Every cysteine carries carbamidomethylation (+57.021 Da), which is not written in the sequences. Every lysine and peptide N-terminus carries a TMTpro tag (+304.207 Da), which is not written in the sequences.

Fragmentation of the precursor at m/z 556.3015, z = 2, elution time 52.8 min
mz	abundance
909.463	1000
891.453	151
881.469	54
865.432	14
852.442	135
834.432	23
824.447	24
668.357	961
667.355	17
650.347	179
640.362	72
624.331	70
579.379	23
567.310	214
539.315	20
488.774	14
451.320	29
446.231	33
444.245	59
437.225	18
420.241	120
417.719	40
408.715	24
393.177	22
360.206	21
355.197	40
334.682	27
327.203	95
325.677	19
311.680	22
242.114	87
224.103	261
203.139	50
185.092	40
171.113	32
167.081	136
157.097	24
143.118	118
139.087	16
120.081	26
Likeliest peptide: DFTPSGIA (98%)
PTMs: only the fixed ones
Formula: C44[13C]7H79N9[15N]2O16
Error: +0.2 ppm
From protein: ATP synthase F(0) complex subunit f, mitochondrial (Atp5mf, P56135)
Specificity: one end was not made by the enzyme
Order not shown by the fragments: P4-S5, I7-A8
Ions assigned: [(203.139, "y2"), (444.245, "y5"), (420.241, "b1"), (567.310, "b2"), (668.357, "b3"), (852.442, "b5"), (909.463, "b6"), (650.347, "b3-H2O"), (834.432, "b5-H2O"), (891.453, "b6-H2O"), (539.315, "a2"), (640.362, "a3"), (824.447, "a5"), (881.469, "a6"), (143.118, "int GI-CO"), (157.097, "int PS-CO"), (167.081, "int PS-H2O"), (171.113, "int GI"), (185.092, "int PS"), (224.103, "int PSG-H2O"), (242.114, "int PSG"), (355.197, "int PSGI"), (120.081, "imm. F")]

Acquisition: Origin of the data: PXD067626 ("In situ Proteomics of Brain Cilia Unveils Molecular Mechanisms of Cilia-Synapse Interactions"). Taxon: Mus musculus. Experimental condition: extract: streptavidin-enriched biotinylated proteins; fraction: fraction 4. The enzyme used for digestion was trypsin. The data were collected using HCD fragmentation.